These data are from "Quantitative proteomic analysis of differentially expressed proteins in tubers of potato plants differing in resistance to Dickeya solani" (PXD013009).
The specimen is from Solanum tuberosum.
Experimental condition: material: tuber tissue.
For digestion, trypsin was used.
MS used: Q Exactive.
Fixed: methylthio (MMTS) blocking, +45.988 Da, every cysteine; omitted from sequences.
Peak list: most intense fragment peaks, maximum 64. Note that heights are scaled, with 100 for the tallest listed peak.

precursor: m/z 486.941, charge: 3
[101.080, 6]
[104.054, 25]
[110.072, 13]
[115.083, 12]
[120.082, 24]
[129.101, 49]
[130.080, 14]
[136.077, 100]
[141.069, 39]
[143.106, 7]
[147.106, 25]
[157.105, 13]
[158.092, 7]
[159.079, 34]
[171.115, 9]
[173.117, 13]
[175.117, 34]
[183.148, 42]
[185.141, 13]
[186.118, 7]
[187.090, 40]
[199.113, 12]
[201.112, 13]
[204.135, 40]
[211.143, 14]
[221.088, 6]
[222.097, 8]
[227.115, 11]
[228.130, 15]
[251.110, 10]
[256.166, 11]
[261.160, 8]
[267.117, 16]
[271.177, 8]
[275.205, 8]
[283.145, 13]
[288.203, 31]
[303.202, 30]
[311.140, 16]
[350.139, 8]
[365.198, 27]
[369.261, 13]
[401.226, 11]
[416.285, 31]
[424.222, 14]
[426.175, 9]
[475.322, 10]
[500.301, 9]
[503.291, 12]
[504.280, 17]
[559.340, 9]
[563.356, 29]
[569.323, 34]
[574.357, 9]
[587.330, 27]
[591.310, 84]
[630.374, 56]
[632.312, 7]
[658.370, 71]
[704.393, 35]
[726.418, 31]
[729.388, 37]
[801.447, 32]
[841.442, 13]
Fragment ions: 175.117 is y1 +R; 288.203 is y2 +L; 504.280 is y4 +SE; 591.310 is y5 +S; 704.393 is y6 +L; 801.447 is y7 +P; 401.226 is y7(2+); 369.261 is b3 +RVL; 500.301 is b4 +M; 587.330 is b5 +S; 658.370 is b6 +A; 158.092 is y1-NH3; 271.177 is y2-NH3; 569.323 is b5-H2O; 559.340 is a5; 630.374 is a6; 104.054 is imm M
Peptide call: RVLMSAPLSSELR, 0.99
Matched intensity: 35%
Backbone bonds with an ion: 9 of 12